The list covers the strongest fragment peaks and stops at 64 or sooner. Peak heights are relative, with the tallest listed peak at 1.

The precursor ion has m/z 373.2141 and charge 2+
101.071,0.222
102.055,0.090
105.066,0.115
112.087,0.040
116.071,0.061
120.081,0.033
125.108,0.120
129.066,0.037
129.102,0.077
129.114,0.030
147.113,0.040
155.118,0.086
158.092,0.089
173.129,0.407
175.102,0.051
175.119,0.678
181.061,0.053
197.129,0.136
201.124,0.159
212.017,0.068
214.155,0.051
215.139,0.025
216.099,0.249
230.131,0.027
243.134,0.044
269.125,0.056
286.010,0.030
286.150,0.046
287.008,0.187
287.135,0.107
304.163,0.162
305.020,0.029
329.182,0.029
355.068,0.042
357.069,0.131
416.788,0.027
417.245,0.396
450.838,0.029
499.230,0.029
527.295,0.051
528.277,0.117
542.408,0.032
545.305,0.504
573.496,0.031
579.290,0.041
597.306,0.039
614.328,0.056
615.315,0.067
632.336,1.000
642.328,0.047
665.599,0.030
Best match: TVAGLER (confidence 85%); alternatively other (confidence 15%)
Formula: C31H56N10O11
Theoretical neutral mass: 744.4130 Da
Precursor mass error: +0.9 ppm
Share of listed intensity explained: 51%
Backbone bonds with an ion: 4 of 6
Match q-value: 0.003
Fragment assignments: 101.071 -> int(AG-CO); 102.055 -> Imm-E; 112.087 -> Imm-R-NH3; 129.066 -> int(AG); 129.114 -> Imm-R; 158.092 -> y1-NH3; 173.129 -> a2; 175.119 -> y1; 201.124 -> b2; 215.139 -> int(LE-CO); 243.134 -> int(LE); 286.150 -> y2-H2O; 287.135 -> y2-NH3; 304.163 -> y2; 329.182 -> b4; 417.245 -> y3; 527.295 -> y5-H2O; 528.277 -> y5-NH3; 545.305 -> y5

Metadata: Material from Cupriavidus necator H16 was analysed. The enzyme used for digestion was trypsin. Acquisition instrument: Q Exactive HF. Fragments with a clear isotope pattern were recalculated as singly charged ions.